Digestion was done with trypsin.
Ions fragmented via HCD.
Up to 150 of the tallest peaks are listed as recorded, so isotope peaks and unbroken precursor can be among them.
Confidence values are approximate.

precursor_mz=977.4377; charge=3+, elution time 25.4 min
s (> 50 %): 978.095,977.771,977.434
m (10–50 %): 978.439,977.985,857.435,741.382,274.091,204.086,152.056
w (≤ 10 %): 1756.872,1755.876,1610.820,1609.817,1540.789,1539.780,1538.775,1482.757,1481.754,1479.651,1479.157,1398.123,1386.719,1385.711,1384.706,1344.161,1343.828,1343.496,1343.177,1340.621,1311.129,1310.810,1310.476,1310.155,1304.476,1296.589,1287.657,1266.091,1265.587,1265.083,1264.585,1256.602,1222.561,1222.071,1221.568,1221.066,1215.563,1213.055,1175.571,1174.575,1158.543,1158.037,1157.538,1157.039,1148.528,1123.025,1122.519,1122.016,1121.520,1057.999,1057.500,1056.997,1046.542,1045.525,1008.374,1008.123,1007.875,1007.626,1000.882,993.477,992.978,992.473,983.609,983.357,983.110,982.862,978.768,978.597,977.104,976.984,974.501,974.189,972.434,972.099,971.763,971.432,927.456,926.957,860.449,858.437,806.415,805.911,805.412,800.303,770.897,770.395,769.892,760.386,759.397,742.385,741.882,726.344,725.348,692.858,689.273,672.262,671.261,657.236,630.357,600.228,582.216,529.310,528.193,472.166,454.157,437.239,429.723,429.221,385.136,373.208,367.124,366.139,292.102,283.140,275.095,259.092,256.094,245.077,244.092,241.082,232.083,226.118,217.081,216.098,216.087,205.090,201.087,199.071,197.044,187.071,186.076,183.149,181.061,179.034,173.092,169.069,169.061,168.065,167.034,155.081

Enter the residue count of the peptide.
Its length is 27 residues.

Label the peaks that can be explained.
y3	373.208
y4	529.310
y5	630.357
y6	759.397
y7	860.449
y9	1045.525
y10	1174.575
y11	1287.657
y12	1384.706
y12^2	692.858
y13	1481.754
y13^2	741.382
y14	1538.775
y14^2	769.892
y15	1609.817
y15^2	805.412
y17^2	926.957
y18^2	992.473
y19^2	1056.997
y20^2	1121.520
y21^2	1157.039
y22^2	1221.066
y23^2	1264.585
b2	187.071
b7	689.273
y21-NH3^2	1148.528
b2-H2O	169.061
b3-H2O	256.094
b4-H2O	385.136
b5-H2O	472.166
b6-H2O	600.228
b7-H2O	671.261
b8-H2O	800.303
precursor-H2O^3	971.432
precursor^3	977.434
internal AGP	226.118
internal PPLE	437.239
b7-H2O iso1	672.262
y13^2 iso1	741.882
y13^2 iso2	742.385
y14^2 iso1	770.395
y14^2 iso2	770.897
y15^2 iso1	805.911
y15^2 iso2	806.415
y17^2 iso1	927.456
precursor-H2O^3 iso1	971.763
precursor-H2O^3 iso2	972.099
precursor-H2O^3 iso3	972.434
precursor^3 iso1	977.771
y18^2 iso1	992.978
y18^2 iso2	993.477
y19^2 iso1	1057.500
y19^2 iso2	1057.999
y20^2 iso1	1122.016
y20^2 iso2	1122.519
y20^2 iso3	1123.025
y21^2 iso1	1157.538
y21^2 iso2	1158.037
y21^2 iso3	1158.543
y10 iso1	1175.571
y22^2 iso1	1221.568
y22^2 iso2	1222.071
y23^2 iso1	1265.083
y23^2 iso2	1265.587
y23^2 iso3	1266.091
y12 iso1	1385.711
y12 iso2	1386.719
y13 iso1	1482.757
y14 iso1	1539.780
y14 iso2	1540.789
y15 iso1	1610.820

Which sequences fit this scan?
EGSESQAEEMNEAGPPLEANTETRPEK (almost certain, 99%)